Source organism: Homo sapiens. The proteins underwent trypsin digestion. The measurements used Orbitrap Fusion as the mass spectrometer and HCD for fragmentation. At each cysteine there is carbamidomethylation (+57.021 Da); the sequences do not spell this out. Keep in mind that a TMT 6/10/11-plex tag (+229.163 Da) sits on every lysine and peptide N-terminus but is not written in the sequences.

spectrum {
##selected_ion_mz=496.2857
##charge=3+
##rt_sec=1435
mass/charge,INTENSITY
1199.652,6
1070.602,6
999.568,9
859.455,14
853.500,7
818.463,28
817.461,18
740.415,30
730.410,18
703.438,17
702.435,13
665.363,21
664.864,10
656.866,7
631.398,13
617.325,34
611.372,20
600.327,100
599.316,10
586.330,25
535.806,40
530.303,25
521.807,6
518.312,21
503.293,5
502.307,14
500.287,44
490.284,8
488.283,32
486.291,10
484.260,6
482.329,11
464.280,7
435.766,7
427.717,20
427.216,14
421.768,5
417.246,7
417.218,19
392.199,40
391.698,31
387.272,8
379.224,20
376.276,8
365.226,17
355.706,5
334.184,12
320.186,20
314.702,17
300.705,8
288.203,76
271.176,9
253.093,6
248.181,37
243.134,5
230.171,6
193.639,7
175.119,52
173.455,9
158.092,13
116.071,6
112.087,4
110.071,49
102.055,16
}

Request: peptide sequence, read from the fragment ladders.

At charge 3+, a precursor m/z of 496.2857 gives a neutral mass of 1485.835 Da.

y series read C-terminus first; origin at water plus a proton (19.018):
y1 175.119: +156.101 = R
y2 288.203: +113.084 = L/I
y3 417.246: +129.043 = E
y4 488.283: +71.037 = A
y5 617.325: +129.042 = E
y6 730.410: +113.085 = L/I
y7 859.455: +129.045 = E
Delta (MH+ - last y): 627.39 = a gap that this step does not resolve

Reading the b ions from the N-terminus, with a proton (1.007) as the start:
b? 999.568: +998.561 = a gap that this step does not resolve
b? 1070.602: +71.034 = A
b? 1199.652: +129.050 = E
(MH+ - H2O) less the final b ion: 269.18 = a gap that fits L/I + R (order open)

That gives [gap 627.39]ELEAELR; these steps do not settle the rest. Read L as L or I.

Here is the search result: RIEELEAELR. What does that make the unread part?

- (+229.16)-RIE: calculated 627.391, observed 627.39
Calculated mass 1485.835 Da; observed 1485.835 Da.

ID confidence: high
Peak identities:
- immonium E, 102.055
- immonium R-NH3, 112.087
- y1-NH3, 158.092
- y1, 175.119
- b1++, 193.639
- whole tag, 230.171
- internal IE, 243.134
- y2-NH3, 271.176
- y2, 288.203
- b3++, 314.702
- b4++, 379.224
- y3, 417.246
- b5++, 435.766
- b2-NH3, 482.329
- y4, 488.283
- precursor-H2O+++, 490.284
- b6++, 500.287
- b7++, 535.806
- y5-H2O, 599.316
- b8++, 600.327
- b3-NH3, 611.372
- y5, 617.325
- b9++, 656.866
- y6, 730.410
- b4-NH3, 740.415
- b5-NH3, 853.500
- y7, 859.455
- b6, 999.568
- b7, 1070.602
- b8, 1199.652